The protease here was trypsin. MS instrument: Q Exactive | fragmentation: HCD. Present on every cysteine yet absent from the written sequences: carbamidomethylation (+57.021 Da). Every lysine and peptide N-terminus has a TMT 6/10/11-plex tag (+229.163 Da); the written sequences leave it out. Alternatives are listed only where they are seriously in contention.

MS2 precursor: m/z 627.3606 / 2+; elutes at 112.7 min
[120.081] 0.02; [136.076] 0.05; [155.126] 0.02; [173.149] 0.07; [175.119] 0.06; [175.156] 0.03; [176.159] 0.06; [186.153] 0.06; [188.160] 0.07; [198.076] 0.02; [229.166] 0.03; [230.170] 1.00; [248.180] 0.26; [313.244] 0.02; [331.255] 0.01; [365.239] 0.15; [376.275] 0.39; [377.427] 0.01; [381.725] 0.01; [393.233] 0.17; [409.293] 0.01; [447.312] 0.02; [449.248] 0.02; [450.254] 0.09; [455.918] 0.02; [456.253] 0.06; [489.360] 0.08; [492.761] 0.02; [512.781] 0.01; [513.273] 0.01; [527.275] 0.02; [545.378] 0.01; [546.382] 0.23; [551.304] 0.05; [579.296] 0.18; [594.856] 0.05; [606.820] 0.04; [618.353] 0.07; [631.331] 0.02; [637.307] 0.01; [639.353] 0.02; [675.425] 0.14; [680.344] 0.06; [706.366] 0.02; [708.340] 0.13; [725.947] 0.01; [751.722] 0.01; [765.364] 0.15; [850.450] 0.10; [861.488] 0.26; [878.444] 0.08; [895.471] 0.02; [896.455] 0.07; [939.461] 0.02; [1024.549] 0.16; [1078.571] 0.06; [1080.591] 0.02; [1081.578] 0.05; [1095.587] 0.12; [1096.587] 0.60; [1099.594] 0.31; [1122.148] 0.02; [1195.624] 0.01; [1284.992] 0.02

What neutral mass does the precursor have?
1252.707 Da = 2 × (m/z − 1.00728).

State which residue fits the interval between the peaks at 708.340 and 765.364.
Gap 57.024: glycine (G), residue mass 57.021.

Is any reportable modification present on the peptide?
No, nothing to report.

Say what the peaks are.
230.17	cleaved tag
376.28	y1
861.49	y6
546.38	y3
579.30	b3
393.23	b1
765.36	b5
365.24	a1
675.43	y4
708.34	b4
850.45	a6
450.25	b2
489.36	y2
878.44	b6
618.35	parent-H2O²⁺
680.34	a4
136.08	Y immonium
551.30	a3

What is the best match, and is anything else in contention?
YGEEGLK [very high, 99%]

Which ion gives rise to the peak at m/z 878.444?
The ion observed at m/z 878.444 is b6. It represents the first 6 residues (YGEEGL), charge 1+.

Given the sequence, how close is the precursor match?
We calculate m/z 627.3607, so the error is -0.2 ppm.